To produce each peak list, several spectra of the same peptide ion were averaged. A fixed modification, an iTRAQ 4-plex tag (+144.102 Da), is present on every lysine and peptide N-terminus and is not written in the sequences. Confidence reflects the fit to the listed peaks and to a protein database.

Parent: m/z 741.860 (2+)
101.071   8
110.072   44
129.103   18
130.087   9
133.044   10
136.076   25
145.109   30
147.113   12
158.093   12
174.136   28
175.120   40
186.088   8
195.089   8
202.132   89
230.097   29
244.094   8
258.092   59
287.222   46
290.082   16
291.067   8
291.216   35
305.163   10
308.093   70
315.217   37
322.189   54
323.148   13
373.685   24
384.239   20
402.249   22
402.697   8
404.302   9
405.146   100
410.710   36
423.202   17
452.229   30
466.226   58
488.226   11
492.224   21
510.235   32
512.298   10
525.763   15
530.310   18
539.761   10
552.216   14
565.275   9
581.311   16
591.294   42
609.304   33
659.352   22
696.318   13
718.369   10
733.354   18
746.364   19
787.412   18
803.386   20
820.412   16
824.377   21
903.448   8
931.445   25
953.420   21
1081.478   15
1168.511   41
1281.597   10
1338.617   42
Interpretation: GISQEQMNEFR
Estimated confidence: 99%
Modifications: only the fixed ones | Molecular formula: C59[13C]3H99N18[15N]O21S | Monoisotopic mass: 1481.7055 Da | Share of listed intensity explained: 38%
Fragment assignments:
101.071   8 <imm Q>
110.072   44 <unassigned>
129.103   18 <unassigned>
130.087   9 <unassigned>
133.044   10 <unassigned>
136.076   25 <unassigned>
145.109   30 <intact tag>
147.113   12 <unassigned>
158.093   12 <y1-17>
174.136   28 <a1>
175.120   40 <y1>
186.088   8 <unassigned>
195.089   8 <unassigned>
202.132   89 <b1>
230.097   29 <unassigned>
244.094   8 <unassigned>
258.092   59 <unassigned>
287.222   46 <a2>
290.082   16 <unassigned>
291.067   8 <unassigned>
291.216   35 <unassigned>
305.163   10 <y2-17>
308.093   70 <unassigned>
315.217   37 <b2>
322.189   54 <y2>
323.148   13 <unassigned>
373.685   24 <unassigned>
384.239   20 <b3-18>
402.249   22 <b3>
402.697   8 <unassigned>
404.302   9 <unassigned>
405.146   100 <unassigned>
410.710   36 <unassigned>
423.202   17 <unassigned>
452.229   30 <unassigned>
466.226   58 <unassigned>
488.226   11 <unassigned>
492.224   21 <unassigned>
510.235   32 <unassigned>
512.298   10 <b4-18>
525.763   15 <unassigned>
530.310   18 <b4>
539.761   10 <unassigned>
552.216   14 <unassigned>
565.275   9 <y4>
581.311   16 <unassigned>
591.294   42 <unassigned>
609.304   33 <unassigned>
659.352   22 <b5>
696.318   13 <y5>
718.369   10 <unassigned>
733.354   18 <precursor-17(2+)>
746.364   19 <unassigned>
787.412   18 <b6>
803.386   20 <unassigned>
820.412   16 <unassigned>
824.377   21 <y6>
903.448   8 <unassigned>
931.445   25 <unassigned>
953.420   21 <y7>
1081.478   15 <y8>
1168.511   41 <y9>
1281.597   10 <y10>
1338.617   42 <unassigned>

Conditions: Sample: Plasmodium falciparum. These are HCD spectra.